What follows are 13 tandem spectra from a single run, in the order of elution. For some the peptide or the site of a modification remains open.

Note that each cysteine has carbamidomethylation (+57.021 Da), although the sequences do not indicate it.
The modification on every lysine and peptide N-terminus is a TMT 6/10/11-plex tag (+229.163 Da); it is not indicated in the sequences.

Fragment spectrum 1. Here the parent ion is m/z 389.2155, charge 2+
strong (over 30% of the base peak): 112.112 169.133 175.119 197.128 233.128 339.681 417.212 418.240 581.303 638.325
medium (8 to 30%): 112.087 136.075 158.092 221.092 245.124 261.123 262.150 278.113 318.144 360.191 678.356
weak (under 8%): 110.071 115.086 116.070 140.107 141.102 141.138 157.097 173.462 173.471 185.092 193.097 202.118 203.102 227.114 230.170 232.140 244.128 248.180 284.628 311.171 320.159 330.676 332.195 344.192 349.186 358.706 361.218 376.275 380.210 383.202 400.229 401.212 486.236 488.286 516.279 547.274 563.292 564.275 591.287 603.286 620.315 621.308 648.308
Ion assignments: nothing assigned
Sequence: unassigned

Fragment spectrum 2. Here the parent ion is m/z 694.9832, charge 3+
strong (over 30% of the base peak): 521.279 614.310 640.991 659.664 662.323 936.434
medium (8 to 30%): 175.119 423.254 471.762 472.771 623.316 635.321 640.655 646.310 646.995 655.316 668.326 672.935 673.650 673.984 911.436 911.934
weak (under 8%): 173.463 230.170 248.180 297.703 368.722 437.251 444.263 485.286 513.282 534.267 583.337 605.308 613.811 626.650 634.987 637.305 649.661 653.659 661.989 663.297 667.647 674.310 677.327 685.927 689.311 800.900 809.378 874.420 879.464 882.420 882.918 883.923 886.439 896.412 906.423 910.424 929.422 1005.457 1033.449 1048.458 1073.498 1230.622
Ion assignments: nothing assigned
Sequence: unassigned

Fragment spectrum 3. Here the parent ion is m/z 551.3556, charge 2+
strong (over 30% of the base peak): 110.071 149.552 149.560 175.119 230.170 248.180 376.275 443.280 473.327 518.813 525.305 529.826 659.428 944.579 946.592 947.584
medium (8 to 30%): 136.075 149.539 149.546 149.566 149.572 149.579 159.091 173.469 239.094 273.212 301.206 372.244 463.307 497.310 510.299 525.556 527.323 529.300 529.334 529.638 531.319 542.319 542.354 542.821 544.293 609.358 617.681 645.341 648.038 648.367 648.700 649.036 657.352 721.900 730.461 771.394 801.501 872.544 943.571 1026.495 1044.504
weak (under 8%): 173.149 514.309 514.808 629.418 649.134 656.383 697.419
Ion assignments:
  230.170 tag ion
  273.212 a_1
  301.206 b_1
  372.244 b_2
  376.275 y_1
  443.280 b_3
  463.307 y_2
  542.354 precursor-H2O^2
  659.428 y_4
  730.461 y_5
  801.501 y_6
Sequence: AAAPVSK (moderate)

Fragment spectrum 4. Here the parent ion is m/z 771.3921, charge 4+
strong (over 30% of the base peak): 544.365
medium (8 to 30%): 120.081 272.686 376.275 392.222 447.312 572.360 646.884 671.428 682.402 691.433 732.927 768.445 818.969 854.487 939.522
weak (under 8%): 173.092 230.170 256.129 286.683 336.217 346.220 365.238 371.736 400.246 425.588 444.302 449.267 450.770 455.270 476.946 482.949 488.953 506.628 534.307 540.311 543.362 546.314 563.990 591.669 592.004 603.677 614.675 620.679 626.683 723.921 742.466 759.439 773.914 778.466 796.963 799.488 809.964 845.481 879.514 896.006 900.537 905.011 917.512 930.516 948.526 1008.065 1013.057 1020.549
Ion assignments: nothing assigned
Sequence: no reliable match

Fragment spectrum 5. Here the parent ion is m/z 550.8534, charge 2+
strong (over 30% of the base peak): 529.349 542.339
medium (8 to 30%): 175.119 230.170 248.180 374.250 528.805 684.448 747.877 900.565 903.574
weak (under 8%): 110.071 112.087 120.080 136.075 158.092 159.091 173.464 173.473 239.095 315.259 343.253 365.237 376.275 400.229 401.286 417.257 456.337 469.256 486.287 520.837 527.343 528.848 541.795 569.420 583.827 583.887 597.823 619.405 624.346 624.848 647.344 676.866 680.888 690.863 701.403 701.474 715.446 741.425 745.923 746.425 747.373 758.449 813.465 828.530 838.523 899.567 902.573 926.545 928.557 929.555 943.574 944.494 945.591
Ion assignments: nothing assigned
Sequence: none found

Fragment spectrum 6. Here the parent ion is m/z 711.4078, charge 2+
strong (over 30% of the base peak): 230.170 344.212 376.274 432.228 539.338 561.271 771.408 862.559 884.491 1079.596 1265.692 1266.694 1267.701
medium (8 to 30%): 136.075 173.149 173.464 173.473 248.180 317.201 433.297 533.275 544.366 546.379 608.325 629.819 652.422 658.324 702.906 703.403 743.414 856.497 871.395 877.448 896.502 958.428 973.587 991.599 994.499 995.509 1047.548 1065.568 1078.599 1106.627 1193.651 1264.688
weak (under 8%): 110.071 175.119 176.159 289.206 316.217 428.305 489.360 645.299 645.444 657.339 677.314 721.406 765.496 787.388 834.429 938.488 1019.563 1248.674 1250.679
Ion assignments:
  230.170 tag ion
  316.217 a_1
  344.212 b_1
  376.274 y_1
  489.360 y_2
  657.339 b_4
  1078.599 y_7
Sequence: NPSEEFLK (very weak)
Apparently also in the isolation window: SDEPLIYK, 2+, precursor 711.91. Ions: b_2 432.228, y_2 539.338, b_3 561.271, y_3 652.422, b_4 658.324, b_5 771.408, y_5 862.559, b_6 884.491, y_6 991.599, b_7 1047.548, y_7 1106.627

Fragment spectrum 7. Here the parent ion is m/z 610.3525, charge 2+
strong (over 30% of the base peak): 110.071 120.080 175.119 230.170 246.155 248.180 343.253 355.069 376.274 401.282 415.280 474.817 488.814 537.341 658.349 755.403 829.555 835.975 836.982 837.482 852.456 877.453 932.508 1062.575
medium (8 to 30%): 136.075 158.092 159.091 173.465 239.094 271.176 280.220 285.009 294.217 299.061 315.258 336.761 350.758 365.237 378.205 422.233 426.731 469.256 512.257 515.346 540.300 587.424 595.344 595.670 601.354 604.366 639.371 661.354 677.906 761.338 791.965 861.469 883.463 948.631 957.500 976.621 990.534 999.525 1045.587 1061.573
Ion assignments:
  158.092 y_1-NH3
  175.119 y_1
  230.170 tag ion
  271.176 y_2-NH3
  315.258 a_1
  343.253 b_1
  601.354 precursor-H2O^2
  661.354 b_4
  861.469 b_6
  877.453 y_8
  932.508 b_7
  1045.587 b_8
Sequence: LSACLSAIR (moderate)

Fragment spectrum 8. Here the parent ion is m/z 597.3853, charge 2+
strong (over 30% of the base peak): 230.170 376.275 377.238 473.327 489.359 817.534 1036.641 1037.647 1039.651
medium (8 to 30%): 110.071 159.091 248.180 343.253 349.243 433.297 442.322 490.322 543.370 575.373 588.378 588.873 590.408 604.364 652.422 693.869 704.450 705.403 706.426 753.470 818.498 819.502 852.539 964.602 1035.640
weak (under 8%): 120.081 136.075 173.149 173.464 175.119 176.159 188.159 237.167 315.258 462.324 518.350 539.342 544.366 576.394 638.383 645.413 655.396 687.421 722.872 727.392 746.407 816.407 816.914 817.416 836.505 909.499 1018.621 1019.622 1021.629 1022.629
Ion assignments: nothing assigned
Sequence: no confident match

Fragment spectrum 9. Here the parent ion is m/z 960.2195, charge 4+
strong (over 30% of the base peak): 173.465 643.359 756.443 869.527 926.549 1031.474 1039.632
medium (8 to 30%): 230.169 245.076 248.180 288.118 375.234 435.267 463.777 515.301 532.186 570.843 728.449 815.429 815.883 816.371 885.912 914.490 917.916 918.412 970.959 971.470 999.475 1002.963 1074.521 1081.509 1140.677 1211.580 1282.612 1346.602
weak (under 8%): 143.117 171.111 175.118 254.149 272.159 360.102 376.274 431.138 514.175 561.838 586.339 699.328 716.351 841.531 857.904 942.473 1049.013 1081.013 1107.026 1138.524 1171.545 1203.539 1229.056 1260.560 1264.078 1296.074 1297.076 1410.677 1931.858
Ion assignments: nothing assigned
Sequence: no peptide assigned

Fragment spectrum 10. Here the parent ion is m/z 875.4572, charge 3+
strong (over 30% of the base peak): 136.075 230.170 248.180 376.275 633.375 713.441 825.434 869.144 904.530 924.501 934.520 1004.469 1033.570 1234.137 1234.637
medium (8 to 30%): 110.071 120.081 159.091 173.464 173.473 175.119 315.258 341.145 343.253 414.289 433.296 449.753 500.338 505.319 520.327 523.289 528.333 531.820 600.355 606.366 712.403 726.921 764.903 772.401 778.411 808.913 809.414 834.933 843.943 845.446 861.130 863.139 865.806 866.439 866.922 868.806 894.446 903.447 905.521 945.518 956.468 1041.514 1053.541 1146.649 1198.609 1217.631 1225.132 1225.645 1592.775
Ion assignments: nothing assigned
Sequence: unknown

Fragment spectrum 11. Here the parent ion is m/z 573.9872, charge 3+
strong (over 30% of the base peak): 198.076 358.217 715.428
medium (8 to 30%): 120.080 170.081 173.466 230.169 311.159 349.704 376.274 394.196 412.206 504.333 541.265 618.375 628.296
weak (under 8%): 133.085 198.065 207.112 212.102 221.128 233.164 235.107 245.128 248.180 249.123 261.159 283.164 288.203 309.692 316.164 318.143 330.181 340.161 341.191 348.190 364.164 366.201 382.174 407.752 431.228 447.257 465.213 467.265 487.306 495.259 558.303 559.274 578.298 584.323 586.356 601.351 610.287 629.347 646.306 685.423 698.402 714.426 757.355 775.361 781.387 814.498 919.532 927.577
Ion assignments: nothing assigned
Sequence: unassigned

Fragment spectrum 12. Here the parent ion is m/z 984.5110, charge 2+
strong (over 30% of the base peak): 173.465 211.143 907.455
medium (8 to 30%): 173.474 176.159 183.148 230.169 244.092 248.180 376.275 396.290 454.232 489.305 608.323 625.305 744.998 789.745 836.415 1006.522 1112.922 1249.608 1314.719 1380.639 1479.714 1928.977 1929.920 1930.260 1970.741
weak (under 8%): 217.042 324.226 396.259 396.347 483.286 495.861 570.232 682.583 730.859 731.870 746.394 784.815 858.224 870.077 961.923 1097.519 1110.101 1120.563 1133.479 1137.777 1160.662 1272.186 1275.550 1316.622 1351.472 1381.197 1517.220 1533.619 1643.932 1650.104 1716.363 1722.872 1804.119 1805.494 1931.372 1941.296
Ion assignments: nothing assigned
Sequence: unidentified

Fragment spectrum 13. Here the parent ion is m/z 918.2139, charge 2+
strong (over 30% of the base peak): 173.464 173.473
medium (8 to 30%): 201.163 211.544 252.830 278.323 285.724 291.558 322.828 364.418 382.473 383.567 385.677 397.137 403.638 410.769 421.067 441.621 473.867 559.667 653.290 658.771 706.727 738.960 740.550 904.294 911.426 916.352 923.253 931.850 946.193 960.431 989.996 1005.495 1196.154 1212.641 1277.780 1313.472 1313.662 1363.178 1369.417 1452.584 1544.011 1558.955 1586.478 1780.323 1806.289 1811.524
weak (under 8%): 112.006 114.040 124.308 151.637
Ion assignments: nothing assigned
Sequence: unassigned

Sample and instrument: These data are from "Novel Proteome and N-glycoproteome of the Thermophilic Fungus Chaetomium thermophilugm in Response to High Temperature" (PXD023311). The sample was prepared from Thermochaetoides thermophila. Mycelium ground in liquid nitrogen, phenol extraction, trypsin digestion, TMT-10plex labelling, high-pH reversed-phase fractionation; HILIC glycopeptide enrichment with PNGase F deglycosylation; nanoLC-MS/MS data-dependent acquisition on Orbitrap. Experimental condition: strain: CGMCC 3.17990; material: mycelium; medium: CCM medium; time: 3 days growth; temperature: 30, 50 and 55 °C mixed in one TMT set; fraction: 13. Enzyme used for proteolysis: trypsin. Recorded with HCD fragmentation (instrument: Q Exactive Plus).